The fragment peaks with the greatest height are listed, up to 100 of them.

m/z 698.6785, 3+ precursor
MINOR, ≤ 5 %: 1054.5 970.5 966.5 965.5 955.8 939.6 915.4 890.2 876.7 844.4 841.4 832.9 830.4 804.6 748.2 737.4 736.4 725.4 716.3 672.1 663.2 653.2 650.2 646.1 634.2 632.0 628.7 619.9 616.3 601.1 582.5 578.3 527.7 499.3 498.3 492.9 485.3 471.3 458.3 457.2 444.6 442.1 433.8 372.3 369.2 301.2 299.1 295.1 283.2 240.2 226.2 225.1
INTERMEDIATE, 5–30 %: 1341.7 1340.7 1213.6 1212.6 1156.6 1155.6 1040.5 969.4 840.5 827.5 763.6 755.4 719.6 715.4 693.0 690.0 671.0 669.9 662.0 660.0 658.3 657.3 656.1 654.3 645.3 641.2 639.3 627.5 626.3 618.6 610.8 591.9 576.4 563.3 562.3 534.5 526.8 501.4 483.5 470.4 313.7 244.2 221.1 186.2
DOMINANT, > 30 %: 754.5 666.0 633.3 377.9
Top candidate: SPGTRPEDEADGKPPQREK
Certainty: almost certain
Elemental formula: C86H140N28O33
Monoisotopic mass: 2093.0138 Da
Intensity explained: 45%
Bonds covered: 9 of 18
Taxon: Mus musculus
Neutral mass: 2093.014 Da
Peak identities: 754.5 y6, 377.9 y6^2, 1155.6 b11, 755.4 y6 M+1, 693.0 prec-H2O^3, 657.3 y5, 1212.6 b12, 1156.6 b11 M+1, 470.4 y8^2, 671.0 b13^2, 1340.7 b13, 719.6 b14^2, 1213.6 b12 M+1, 840.5 b8, 662.0 b13-H2O^2, 1040.5 b10, 969.4 b9, 563.3 y10^2, 658.3 y5 M+1, 1341.7 b13 M+1, 499.3 b5, 736.4 y6-H2O, 939.6 y8, 841.4 b8 M+1, 485.3 b9^2, 725.4 b7, 1054.5 y9, 970.5 b9 M+1

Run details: Sample from Mus musculus. Conditions of this sample: material: pancreatic cancer cells; genotype: wild type (parental); extract: cell surface biotinylation enrichment. Digestion: trypsin. Recorded with HCD fragmentation (instrument: Orbitrap Fusion Lumos). Fragment m/z values are accurate only to about 0.5.